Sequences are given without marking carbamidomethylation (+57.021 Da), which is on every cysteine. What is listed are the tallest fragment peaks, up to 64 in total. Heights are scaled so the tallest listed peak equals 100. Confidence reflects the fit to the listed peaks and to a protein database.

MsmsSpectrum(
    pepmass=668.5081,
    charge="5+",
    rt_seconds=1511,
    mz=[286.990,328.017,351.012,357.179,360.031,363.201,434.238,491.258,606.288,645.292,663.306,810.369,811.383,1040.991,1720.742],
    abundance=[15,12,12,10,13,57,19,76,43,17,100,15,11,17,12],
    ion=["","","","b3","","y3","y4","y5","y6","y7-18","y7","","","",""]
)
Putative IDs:
- NIEFSGKDSKDEDGKIVSYDWDFGDGATSR: 0.60

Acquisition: The protease used was trypsin. Spectra were acquired by HCD fragmentation; the instrument was Q Exactive HF.